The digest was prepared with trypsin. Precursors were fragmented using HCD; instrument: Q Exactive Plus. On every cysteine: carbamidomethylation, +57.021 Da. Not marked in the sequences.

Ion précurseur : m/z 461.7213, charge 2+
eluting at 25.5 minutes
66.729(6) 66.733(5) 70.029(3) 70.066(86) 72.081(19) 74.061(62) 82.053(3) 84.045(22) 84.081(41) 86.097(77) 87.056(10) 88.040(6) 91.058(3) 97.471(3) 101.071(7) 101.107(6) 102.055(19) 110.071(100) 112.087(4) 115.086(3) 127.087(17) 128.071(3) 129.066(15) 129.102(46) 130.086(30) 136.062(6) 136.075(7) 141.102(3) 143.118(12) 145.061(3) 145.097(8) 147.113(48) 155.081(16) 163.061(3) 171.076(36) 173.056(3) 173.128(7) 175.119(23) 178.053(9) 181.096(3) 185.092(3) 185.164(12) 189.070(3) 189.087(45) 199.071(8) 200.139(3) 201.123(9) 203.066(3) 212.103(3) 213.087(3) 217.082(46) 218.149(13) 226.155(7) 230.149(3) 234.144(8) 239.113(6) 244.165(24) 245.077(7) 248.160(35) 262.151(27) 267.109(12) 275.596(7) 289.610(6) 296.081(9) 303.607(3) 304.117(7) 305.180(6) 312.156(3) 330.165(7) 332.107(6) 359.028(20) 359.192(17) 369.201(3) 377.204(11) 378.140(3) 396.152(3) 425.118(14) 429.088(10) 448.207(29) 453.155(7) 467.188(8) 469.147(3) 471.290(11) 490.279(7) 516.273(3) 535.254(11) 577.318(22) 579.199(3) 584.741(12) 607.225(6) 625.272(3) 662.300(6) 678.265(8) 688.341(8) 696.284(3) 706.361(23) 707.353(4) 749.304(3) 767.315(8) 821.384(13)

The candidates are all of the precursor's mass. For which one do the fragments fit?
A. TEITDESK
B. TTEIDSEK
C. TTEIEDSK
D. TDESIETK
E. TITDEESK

Option D. How many b and y ions does each candidate match? 3 for A, 2 for B, 3 for C, 7 for D and 3 for E.

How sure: 99%
Assigned peaks: [(74.06, "a1"), (84.05, "immonium E-H2O"), (84.08, "immonium K-NH3"), (86.10, "immonium L/I"), (88.04, "immonium D"), (101.11, "immonium K"), (102.06, "immonium E"), (129.10, "y1-H2O"), (130.09, "y1-NH3"), (147.11, "y1"), (189.09, "a2"), (199.07, "b2-H2O"), (217.08, "b2"), (230.15, "y2-H2O"), (248.16, "y2"), (312.16, "internal-ESI-H2O"), (330.17, "internal-ESI"), (332.11, "internal-DES"), (359.19, "y3-H2O"), (377.20, "y3"), (577.32, "y5"), (706.36, "y6"), (821.38, "y7")]